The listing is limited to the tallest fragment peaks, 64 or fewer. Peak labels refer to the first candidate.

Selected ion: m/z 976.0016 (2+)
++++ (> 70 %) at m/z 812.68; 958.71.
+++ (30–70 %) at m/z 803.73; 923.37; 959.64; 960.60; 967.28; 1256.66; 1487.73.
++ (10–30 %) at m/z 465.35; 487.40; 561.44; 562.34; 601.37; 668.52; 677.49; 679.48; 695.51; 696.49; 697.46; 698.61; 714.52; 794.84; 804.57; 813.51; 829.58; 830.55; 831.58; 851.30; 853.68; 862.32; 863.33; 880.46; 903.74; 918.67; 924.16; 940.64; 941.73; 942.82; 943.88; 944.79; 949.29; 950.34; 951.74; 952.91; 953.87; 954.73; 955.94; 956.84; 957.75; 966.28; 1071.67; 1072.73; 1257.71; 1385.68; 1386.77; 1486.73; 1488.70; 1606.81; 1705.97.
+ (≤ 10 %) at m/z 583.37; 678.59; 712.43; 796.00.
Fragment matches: 958.71 (y8+), 1071.67 (y9+), 1256.66 (y11+), 1385.68 (y12+), 1486.73 (y13+), 812.68 (y14++), 918.67 (y16++), 465.35 (b4+), 880.46 (b8+), 561.44 (b10++), 1606.81 (b14+), 967.28 (prec-H2O++), 959.64 (y8+ 13C), 1072.73 (y9+ 13C), 1257.71 (y11+ 13C), 1386.77 (y12+ 13C)
Leading candidate: DLVHTEGQLQNEEIVAR
Est. probability: 99%
Mods: none
Calculated mass: 1949.9807 Da
Mass error: +4.1 ppm
Share of listed intensity explained: 39%
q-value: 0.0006
Organism: Mus musculus
Observed mass: 1949.989 Da
Order not fixed by the main ion series: L2-V3, G7-Q8, N11-I14, V15-R17

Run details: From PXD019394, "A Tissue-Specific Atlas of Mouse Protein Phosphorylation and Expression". Sample organism: Mus musculus. Recorded for this sample: run type: fraction series; material: brain; extract: whole proteome, in-gel tryptic digest; fraction: 11. Digest: trypsin. Measured on LTQ Orbitrap (CID). Fragment m/z values are accurate only to about 0.5.